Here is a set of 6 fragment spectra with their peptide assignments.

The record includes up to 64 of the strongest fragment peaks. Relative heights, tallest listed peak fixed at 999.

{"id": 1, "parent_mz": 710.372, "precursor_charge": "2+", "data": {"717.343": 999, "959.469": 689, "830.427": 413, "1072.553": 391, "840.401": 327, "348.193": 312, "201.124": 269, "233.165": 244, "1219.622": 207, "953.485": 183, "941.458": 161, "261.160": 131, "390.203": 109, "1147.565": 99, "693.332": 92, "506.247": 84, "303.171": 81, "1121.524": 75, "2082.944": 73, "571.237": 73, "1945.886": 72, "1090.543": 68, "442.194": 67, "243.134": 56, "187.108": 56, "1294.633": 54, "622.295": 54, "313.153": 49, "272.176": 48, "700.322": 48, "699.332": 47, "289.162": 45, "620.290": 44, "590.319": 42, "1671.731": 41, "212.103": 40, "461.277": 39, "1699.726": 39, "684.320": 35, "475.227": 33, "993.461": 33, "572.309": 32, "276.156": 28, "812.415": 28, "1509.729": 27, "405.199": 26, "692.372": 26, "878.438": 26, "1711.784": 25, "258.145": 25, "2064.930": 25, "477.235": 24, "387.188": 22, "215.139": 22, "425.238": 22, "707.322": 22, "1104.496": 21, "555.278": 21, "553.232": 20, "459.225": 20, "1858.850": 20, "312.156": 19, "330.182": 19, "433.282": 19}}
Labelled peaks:
276.16 y2+ +EK
405.20 y3+ +E
506.25 y4+ +T
620.29 y5+ +N
717.34 y6+ +P
830.43 y7+ +L
959.47 y8+ +E
1072.55 y9+ +I
1219.62 y10+ +F
201.12 b2+ +SL
348.19 b3+ +F
461.28 b4+ +I
590.32 b5+ +E
258.15 y2-H2O+
387.19 y3-H2O+
699.33 y6-H2O+
700.32 y6-NH3+
812.42 y7-H2O+
941.46 y8-H2O+
330.18 b3-H2O+
572.31 b5-H2O+
433.28 a4+
212.10 int. PN
215.14 int. IE-CO
233.17 int. LF-CO
243.13 int. IE
261.16 int. LF
313.15 int. PNT
390.20 int. FIE
442.19 int. PNTE
571.24 int. PNTEE
Suggested sequence: SLFIELPNTEEK [99%]

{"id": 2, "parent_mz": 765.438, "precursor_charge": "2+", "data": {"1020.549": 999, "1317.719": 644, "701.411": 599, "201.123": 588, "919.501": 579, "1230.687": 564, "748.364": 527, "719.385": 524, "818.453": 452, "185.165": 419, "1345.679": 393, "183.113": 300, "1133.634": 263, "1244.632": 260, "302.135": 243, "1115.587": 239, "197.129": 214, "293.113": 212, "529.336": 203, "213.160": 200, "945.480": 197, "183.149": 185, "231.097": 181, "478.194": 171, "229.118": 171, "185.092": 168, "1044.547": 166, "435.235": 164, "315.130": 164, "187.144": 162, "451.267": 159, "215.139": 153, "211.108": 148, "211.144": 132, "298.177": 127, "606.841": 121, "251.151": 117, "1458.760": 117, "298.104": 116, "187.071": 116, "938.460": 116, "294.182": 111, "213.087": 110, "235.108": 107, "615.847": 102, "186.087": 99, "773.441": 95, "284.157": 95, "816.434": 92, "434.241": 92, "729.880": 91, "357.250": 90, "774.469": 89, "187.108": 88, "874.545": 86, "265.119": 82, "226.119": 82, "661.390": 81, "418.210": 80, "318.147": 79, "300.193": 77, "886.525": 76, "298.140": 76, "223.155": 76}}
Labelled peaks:
435.24 y3+ +PYR
719.39 y6+ +GNL
818.45 y7+ +V
919.50 y8+ +T
1020.55 y9+ +T
1133.63 y10+ +L
1230.69 y11+ +P
615.85 y11++
1317.72 y12+ +S
213.16 b2+ +IV
300.19 b3+ +S
418.21 y3-NH3+
606.84 y11-H2O++
185.17 a2+
298.18 int. SPL
Suggested sequence: IVSPLTTVGNLPYR [99%]

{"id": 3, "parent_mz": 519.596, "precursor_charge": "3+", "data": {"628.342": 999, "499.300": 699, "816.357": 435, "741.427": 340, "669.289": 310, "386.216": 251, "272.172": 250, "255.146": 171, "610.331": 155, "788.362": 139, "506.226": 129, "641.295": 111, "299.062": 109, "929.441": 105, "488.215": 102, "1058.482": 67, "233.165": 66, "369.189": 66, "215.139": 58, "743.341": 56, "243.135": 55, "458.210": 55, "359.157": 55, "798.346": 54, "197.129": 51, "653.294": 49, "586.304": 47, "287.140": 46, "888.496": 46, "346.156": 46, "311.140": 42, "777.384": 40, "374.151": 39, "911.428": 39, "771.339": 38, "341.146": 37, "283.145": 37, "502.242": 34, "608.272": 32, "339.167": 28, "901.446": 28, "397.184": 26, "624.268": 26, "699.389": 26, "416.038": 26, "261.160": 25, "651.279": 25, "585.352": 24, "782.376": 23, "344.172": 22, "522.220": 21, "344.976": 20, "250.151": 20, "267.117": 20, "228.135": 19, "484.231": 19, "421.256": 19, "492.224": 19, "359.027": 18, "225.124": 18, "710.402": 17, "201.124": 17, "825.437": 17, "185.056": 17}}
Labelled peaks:
272.17 y2+ +PR
386.22 y3+ +N
499.30 y4+ +L
250.15 y4++
628.34 y5+ +E
741.43 y6+ +L
888.50 y7+ +F
359.16 b3+ +DDK
506.23 b4+ +F
669.29 b5+ +Y
816.36 b6+ +F
929.44 b7+ +L
1058.48 b8+ +E
255.15 y2-NH3+
369.19 y3-NH3+
610.33 y5-H2O+
341.15 b3-H2O+
488.22 b4-H2O+
651.28 b5-H2O+
798.35 b6-H2O+
911.43 b7-H2O+
641.30 a5+
788.36 a6+
901.45 a7+
215.14 int. LE-CO
225.12 int. LE-H2O
228.14 int. LN
233.17 int. FL-CO
243.14 int. LE
261.16 int. FL
283.15 int. FY-CO
311.14 int. FY
458.21 int. FYF
586.30 int. KFYF
Suggested sequence: DDKFYFLELNPR [99%]

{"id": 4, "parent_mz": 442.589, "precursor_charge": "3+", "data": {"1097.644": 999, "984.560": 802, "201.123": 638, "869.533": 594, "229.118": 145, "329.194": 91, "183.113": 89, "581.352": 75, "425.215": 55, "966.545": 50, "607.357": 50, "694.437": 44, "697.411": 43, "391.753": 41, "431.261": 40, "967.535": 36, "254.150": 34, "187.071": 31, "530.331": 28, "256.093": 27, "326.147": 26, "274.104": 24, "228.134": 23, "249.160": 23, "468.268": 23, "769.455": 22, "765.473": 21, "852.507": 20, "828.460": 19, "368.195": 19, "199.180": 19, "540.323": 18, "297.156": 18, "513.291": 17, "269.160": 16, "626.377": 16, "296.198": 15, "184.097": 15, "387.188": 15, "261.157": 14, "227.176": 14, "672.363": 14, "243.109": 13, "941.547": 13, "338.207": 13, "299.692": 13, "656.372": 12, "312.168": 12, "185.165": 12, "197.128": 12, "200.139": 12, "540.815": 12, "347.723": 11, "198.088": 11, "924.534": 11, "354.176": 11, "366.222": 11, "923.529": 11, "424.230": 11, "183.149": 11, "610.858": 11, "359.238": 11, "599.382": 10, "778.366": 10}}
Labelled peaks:
329.19 y3+ +PGR
299.69 y5++ +LR
391.75 y7++ +AL
869.53 y8+ +S
984.56 y9+ +D
1097.64 y10+ +I
229.12 b2+ +DL
312.17 y3-NH3+
468.27 y4-NH3+
581.35 y5-NH3+
694.44 y6-NH3+
347.72 y6-NH3++
765.47 y7-NH3+
852.51 y8-NH3+
966.55 y9-H2O+
967.54 y9-NH3+
540.32 y10-H2O++
540.82 y10-NH3++
201.12 a2+
199.18 int. LI-CO
227.18 int. LI
256.09 int. DSA-H2O
274.10 int. DSA
387.19 int. IDSA
Suggested sequence: DLIDSALLRPGR [99%]

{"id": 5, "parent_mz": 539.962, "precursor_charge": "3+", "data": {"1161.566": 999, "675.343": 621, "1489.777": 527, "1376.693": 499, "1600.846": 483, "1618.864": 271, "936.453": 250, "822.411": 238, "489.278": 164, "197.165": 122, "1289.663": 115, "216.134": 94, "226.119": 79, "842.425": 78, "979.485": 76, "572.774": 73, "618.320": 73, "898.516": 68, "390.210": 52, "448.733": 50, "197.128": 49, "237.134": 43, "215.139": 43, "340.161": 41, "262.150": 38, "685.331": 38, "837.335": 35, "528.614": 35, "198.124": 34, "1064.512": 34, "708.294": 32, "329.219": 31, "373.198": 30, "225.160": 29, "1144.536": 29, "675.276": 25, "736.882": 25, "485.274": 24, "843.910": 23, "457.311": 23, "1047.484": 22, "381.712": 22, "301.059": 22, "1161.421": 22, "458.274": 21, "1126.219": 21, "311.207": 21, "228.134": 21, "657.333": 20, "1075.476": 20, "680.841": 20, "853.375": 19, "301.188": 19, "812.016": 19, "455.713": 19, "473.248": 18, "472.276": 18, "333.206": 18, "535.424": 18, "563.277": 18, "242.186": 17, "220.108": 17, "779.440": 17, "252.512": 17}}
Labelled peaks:
262.15 y2+ +SR
390.21 y3+ +Q
489.28 y4+ +V
618.32 y5+ +E
675.34 y6+ +G
822.41 y7+ +F
936.45 y8+ +N
1064.51 y9+ +Q
1161.57 y10+ +P
1289.66 y11+ +K
1376.69 y12+ +S
1489.78 y13+ +I
242.19 b2+ +KI
329.22 b3+ +S
457.31 b4+ +K
472.28 b8++
657.33 y6-H2O+
1047.48 y9-NH3+
1144.54 y10-NH3+
572.77 y10-NH3++
736.88 y13-NH3++
225.16 b2-NH3+
311.21 b3-H2O+
333.21 b6-NH3++
779.44 b7-NH3+
198.12 int. PQ-CO
216.13 int. SK
226.12 int. PQ
228.13 int. VQ
340.16 int. PQN
Suggested sequence: KISKPQNFGEVQSR [99%]

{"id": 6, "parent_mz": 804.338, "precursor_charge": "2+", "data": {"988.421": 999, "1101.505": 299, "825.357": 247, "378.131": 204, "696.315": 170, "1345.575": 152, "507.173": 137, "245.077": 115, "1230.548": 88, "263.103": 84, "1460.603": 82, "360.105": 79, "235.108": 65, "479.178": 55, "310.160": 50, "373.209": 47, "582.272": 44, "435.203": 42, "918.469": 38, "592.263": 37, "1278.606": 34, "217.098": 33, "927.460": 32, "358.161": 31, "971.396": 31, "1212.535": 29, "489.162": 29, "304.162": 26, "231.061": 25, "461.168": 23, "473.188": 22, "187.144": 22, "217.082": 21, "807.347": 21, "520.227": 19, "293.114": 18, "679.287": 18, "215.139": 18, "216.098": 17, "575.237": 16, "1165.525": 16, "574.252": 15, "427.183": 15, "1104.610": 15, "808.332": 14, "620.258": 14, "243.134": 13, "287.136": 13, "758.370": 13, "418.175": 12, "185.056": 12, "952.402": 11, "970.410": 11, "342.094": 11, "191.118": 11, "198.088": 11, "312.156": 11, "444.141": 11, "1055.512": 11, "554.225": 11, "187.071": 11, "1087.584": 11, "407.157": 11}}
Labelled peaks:
304.16 y2+ +ER
435.20 y3+ +M
582.27 y4+ +F
696.32 y5+ +N
825.36 y6+ +E
988.42 y7+ +Y
1101.51 y8+ +I
1230.55 y9+ +E
1345.58 y10+ +D
1460.60 y11+ +D
263.10 b2+ +FD
378.13 b3+ +D
507.17 b4+ +E
620.26 b5+ +I
287.14 y2-NH3+
418.18 y3-NH3+
679.29 y5-NH3+
807.35 y6-H2O+
808.33 y6-NH3+
970.41 y7-H2O+
971.40 y7-NH3+
1212.54 y9-H2O+
489.16 b4-H2O+
235.11 a2+
479.18 a4+
592.26 a5+
215.14 int. EI-CO
217.08 int. DE-CO
231.06 int. DD
243.13 int. EI
245.08 int. DE
293.11 int. YE
342.09 int. DDE-H2O
358.16 int. DEI
360.11 int. DDE
407.16 int. YEN
473.19 int. DDEI
554.23 int. YENF
Suggested sequence: FDDEIYENFMER [99%]

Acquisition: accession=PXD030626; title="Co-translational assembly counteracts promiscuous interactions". The material is from Saccharomyces cerevisiae. The study asks whether structural motifs in yeast nucleoporins drive co-translational assembly of nuclear pore subcomplexes. Quantitative mass spectrometry of StrepII-tagged Nsp1 pull-downs compared complex composition between Nup57 wild-type and Nup57 mutant strains (alpha-beta domain deletion and CCS1 chimeras with Nup82). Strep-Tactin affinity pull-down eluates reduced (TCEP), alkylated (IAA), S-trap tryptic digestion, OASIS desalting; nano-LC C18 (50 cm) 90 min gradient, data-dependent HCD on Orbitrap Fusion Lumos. Proteins were digested with trypsin. The instrument used was Orbitrap Fusion Lumos. Multiply charged fragments may be listed at their singly charged m/z, since the data were charge-deconvoluted.